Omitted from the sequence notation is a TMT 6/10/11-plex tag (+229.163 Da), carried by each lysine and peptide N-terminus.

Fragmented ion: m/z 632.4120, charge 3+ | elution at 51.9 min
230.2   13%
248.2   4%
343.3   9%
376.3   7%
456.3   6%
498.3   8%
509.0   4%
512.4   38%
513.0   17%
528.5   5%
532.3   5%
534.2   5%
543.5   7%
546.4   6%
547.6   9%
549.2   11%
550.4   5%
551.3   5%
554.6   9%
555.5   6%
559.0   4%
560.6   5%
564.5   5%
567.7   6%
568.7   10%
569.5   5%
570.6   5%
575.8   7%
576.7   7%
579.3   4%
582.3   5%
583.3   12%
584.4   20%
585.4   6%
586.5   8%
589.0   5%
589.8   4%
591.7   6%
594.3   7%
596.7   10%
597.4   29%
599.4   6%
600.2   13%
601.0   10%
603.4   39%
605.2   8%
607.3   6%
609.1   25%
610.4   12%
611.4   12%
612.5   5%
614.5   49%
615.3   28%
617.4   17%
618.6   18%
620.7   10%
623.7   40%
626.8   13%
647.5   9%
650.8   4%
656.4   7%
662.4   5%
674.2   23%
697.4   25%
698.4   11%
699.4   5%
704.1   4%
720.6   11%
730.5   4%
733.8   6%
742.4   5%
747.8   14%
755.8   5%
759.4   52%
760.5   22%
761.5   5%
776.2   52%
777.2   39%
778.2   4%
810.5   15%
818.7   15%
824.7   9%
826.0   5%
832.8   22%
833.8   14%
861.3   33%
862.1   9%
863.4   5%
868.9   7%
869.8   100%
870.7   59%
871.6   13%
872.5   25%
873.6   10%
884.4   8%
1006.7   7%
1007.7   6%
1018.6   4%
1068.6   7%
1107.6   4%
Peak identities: 549.2 y5, 662.4 y6, 759.4 y7, 872.5 y8, 543.5 y10^2, 600.2 y11^2, 656.4 y12^2, 720.6 y13^2, 343.3 b1, 456.3 b2, 584.4 b3, 697.4 b4, 810.5 b5, 512.4 b7^2, 617.4 b9^2, 674.2 b10^2, 747.8 b11^2, 776.2 b12^2, 832.8 b13^2, 861.3 b14^2, 532.3 y5-NH3, 1006.7 b7-NH3, 550.4 y5 iso1, 585.4 b3 iso1, 698.4 b4 iso1, 760.5 y7 iso1, 873.6 y8 iso1
Top candidate: LLQLLGRLPLFGLGR 99%
Chemical formula: C87[13C]4H156N23[15N]O19
Precursor error: +3.1 ppm
Share of listed intensity explained: 35%
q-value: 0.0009
Protein: Small ribosomal subunit protein mS34 (MRPS34, P82930)
Position in protein: 64-78
Organism: Homo sapiens
Neutral mass: 1894.214 Da

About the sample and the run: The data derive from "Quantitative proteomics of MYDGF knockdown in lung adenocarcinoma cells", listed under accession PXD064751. This one is from Homo sapiens. Digestion: trypsin. Peptides were fragmented with CID and the spectra were recorded on Orbitrap Fusion Lumos. Low-resolution MS/MS; allow 0.5 m/z on fragment masses.